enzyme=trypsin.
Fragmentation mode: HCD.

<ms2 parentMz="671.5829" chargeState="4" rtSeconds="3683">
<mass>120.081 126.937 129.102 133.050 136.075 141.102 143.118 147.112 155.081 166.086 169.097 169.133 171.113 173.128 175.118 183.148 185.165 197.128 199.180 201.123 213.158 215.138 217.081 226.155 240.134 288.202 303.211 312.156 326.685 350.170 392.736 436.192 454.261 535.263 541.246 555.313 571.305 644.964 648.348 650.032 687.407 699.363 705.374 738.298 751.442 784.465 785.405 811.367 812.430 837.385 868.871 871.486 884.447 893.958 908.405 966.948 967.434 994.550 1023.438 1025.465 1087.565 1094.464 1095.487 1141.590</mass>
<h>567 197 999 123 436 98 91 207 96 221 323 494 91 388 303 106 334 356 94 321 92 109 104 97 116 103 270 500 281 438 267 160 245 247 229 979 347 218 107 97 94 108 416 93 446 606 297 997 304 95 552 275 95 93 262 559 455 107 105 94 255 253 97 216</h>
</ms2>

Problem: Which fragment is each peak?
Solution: 175.118 y1 +R, 303.211 y2 +K, 738.298 y5 +C(cam)C(cam)D, 837.385 y6 +V, 908.405 y7 +A, 1023.438 y8 +D, 1094.464 y9 +A, 811.367 y14++, 541.246 y14+++, 868.871 y15++ +D, 966.948 y17++ +PV, 644.964 y17+++, 555.313 b5, 326.685 b6++ +P, 751.442 b7 +V, 240.134 b2-H2O, 169.097 b3-H2O++, 571.305 b11-H2O++, 312.156 int. PVD

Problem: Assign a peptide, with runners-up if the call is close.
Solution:
  KEPTVPVPVDPSETLADAVC(cam)C(cam)DKR (prob. 0.99)

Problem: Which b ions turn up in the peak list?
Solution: b5, b6 and b7.

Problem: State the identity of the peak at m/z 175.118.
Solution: At m/z 175.118 the ion is y1, which denotes the last residue (R), charge 1+.

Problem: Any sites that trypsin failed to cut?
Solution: 2, on the C-terminal side of K1 and K23.